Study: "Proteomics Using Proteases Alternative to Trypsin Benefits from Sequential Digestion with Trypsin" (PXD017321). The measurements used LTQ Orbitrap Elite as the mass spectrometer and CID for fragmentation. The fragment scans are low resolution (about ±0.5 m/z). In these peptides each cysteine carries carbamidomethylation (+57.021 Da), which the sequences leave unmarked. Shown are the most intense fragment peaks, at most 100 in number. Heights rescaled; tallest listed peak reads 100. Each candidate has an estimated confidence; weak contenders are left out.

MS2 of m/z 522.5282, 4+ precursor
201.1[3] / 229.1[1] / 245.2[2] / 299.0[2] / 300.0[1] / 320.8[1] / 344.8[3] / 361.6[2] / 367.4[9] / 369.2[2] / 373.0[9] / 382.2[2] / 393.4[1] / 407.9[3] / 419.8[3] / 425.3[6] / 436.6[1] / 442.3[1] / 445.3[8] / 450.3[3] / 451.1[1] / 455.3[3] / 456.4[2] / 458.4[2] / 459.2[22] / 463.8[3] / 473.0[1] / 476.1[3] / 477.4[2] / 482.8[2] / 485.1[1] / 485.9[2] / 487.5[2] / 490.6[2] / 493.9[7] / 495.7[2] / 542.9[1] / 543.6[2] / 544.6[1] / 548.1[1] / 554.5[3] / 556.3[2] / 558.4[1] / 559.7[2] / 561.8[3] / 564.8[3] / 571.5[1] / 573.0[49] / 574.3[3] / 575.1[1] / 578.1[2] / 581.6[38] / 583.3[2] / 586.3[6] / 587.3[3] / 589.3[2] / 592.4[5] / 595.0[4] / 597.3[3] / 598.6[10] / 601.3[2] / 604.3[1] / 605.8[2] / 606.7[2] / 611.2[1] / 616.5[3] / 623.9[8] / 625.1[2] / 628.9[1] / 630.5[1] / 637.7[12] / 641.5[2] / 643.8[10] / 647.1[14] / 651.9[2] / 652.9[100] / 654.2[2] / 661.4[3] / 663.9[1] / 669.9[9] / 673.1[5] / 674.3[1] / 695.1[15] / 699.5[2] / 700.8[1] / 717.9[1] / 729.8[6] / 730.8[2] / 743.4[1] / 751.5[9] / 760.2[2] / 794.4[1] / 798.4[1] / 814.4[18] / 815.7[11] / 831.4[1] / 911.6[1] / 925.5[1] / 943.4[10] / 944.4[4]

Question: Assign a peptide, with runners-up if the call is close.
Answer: DRVLRYNNIEDLKYYL
Confidence: 0.99

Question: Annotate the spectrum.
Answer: y4 586.3 | y5 699.5 | y6 814.4 | y7 943.4 | b7++ 459.2 | b9++ 573.0 | b10++ 637.7 | b11++ 695.1 | b12++ 751.5 | b13++ 815.7 | b14+++ 598.6 | b15+++ 652.9 | y7 isotope 944.4